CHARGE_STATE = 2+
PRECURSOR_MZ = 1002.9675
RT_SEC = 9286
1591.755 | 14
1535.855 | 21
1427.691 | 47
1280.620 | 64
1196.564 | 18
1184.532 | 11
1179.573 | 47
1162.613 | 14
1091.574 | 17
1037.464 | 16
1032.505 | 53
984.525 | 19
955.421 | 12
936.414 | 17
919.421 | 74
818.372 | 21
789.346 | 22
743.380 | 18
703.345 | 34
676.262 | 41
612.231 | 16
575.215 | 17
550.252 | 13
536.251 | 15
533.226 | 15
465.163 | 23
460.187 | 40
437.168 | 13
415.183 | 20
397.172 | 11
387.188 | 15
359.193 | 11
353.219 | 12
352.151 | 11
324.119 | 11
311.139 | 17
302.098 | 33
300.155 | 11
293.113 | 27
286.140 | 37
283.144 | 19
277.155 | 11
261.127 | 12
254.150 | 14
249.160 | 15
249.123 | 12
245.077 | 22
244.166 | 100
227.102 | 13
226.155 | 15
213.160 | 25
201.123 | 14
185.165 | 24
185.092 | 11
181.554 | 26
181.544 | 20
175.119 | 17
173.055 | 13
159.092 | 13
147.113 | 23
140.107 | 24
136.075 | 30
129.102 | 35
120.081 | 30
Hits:
1. IGDEYFTFITDC(cam)K(prop)DPK, probability 90%
Error: +0.9 ppm | Explained intensity: 62% | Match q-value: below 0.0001 | Protein match: T-complex protein 1 subunit gamma (CCT3, P49368) | Observed mass: 2003.920 Da | Residues whose order the peaks leave open: I1-D3, C12-K13
Fragment matches: 244.166 y(2), 919.421 y(7), 1280.620 y(10), 1032.505 y(8), 1427.691 y(11), 1179.573 y(9), 460.187 internal DC(cam)K(prop), 286.140 b(3), 129.102 y(1)-H2O, 703.345 y(5), 302.098 internal GDE, 136.075 imm(Y), 120.081 imm(F), 293.113 internal EY, 465.163 internal GDEY, 147.113 y(1), 245.077 internal DE, 818.372 y(6), 415.183 b(4), 283.144 internal YF-CO, 575.215 internal DC(cam)K(prop)D, 311.139 internal YF, 226.155 y(2)-H2O, 387.188 a(4), 173.055 internal GD, 955.421 b(8)-H2O, 249.123 internal FT, 300.155 internal K(prop)D, 397.172 b(4)-H2O, 359.193 y(3)

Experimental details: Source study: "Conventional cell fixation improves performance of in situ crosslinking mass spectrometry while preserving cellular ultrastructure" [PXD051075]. Species listed for the study: Escherichia coli and Homo sapiens. Experimental condition: strain: A549; material: cells; treatment: no fixation; dose: 1 mM labeling reagent; time: 30 min labeling; medium: Ham's F-12K with 10% FBS. Proteins were proteolysed with trypsin. Precursors were fragmented using HCD; instrument: Orbitrap Eclipse.